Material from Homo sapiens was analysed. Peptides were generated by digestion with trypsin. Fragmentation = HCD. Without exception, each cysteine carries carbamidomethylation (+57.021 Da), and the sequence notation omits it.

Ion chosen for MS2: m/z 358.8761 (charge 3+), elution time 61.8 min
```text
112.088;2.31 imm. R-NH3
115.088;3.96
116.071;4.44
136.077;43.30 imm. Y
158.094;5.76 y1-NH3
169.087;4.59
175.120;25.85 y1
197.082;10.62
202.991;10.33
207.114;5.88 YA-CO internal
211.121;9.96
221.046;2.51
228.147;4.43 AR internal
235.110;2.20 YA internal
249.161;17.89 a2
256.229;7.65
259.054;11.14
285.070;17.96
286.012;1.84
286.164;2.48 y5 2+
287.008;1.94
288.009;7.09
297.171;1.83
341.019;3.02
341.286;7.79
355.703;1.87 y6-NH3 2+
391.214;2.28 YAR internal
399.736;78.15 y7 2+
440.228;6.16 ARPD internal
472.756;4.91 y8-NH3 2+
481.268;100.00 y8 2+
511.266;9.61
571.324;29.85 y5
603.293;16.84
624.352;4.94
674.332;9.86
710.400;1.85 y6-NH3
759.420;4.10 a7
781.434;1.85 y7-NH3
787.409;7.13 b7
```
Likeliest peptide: LYARPDAIR, probability 99%
PTMs: none
Molecular formula: C48H79N15O13
Mass error: +7.7 ppm
Source protein: Thyrotropin-releasing hormone-degrading ectoenzyme (TRHDE, Q9UKU6)
Residues: 399-407
Species: Homo sapiens
Observed mass: 1073.606 Da